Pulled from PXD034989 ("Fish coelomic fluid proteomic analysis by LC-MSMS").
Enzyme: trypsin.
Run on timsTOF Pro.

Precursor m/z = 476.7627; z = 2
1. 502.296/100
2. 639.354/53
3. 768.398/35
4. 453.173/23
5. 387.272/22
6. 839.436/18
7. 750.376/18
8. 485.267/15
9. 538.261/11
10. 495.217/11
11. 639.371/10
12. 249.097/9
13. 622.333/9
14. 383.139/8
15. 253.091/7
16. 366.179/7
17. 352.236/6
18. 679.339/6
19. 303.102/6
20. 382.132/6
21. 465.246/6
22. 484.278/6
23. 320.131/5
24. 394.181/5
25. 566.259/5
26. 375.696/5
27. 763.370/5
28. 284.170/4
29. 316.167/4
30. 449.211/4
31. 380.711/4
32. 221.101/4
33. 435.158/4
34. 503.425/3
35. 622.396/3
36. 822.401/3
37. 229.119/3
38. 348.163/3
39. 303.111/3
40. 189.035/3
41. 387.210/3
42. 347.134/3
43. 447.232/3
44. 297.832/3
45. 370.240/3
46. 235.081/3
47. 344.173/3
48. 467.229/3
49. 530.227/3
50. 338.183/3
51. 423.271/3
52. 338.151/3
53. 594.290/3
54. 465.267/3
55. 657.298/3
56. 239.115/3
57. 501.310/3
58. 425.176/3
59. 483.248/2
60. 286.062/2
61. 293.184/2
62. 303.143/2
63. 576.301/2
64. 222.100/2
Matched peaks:
  387.272 y3
  502.296 y4
  639.354 y5
  768.398 y6
  839.436 y7
  566.259 b5
  679.339 b6
  370.240 y3-NH3
  485.267 y4-NH3
  622.333 y5-NH3
  375.696 y6-H2O(2+)
  822.401 y7-NH3
  538.261 a5
  229.119 internal-DL
  253.091 internal-HD
  366.179 internal-HDL
  382.132 internal-EHD
  453.173 internal-AEHD
  465.246 internal-HDLV
  495.217 internal-EHDL
Suggested sequence: LAEHDLVR
Confidence in the match: 0.99
Runners-up: none found
Modified residues: none
Mass error: -3.1 ppm
Cleavages seen: 6 of 7
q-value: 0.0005
Order taken from the database: V7-R8